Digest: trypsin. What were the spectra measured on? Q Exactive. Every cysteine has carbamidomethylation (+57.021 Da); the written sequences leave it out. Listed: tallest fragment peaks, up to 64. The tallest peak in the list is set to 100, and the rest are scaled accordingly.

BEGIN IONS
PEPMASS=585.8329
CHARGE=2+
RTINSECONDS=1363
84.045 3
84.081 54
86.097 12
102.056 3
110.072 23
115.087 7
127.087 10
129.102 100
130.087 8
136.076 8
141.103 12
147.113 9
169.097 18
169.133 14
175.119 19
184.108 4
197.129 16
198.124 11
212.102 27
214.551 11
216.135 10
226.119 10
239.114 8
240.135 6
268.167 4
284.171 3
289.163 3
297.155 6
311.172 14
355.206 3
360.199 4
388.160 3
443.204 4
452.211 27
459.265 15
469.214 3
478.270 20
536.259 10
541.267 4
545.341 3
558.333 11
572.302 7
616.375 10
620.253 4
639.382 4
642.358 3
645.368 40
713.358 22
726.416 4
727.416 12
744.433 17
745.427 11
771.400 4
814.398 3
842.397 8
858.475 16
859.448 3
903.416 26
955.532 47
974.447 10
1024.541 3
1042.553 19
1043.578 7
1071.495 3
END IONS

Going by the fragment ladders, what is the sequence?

With a charge of 2+, the precursor at m/z 585.8329 amounts to 1169.651 Da as a neutral molecule.

The y-ion series, read from the C-terminus, with a start of 19.018 (water plus a proton):
y1 175.119: +156.101 = R
y? 289.163: +114.044 = a mass that would fit N, or G + G
y? 360.199: +71.036 = A
y? 459.265: +99.066 = V
y? 558.333: +99.068 = V
y? 645.368: +87.035 = S
y? 744.433: +99.065 = V
y? 858.475: +114.042 = N
y? 955.532: +97.057 = P
y? 1042.553: +87.021 = S
The whole peptide (MH+) lies 128.11 above the last y ion, matching K

Partial sequence: KSPNVSVVA[114.044]R.

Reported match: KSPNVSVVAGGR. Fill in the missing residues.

GG weighs 114.043, for the gap of 114.044.
The peptide's calculated mass is 1169.652 Da.

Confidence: confident, 99%
Peaks accounted for:
- imm. K-NH3, 84.081
- y10+, 955.532
- y7+, 645.368
- y10++, 478.270
- y1+, 175.119
- y11+, 1042.553
- y8+, 744.433
- y9+, 858.475
- y5+, 459.265
- internal-PNV, 311.172
- y8-NH3+, 727.416
- b2-H2O+, 198.124
- y6+, 558.333
- b2+, 216.135
- y8-H2O+, 726.416
- y4+, 360.199
- y3+, 289.163
- y11-H2O+, 1024.541
Probably co-isolated: VPAPCQYAHK (2+), giving y1+ 147.113, b2+ 197.129, b3+ 268.167, y2+ 284.171, y3+ 355.206, y7+ 903.416, y8+ 974.447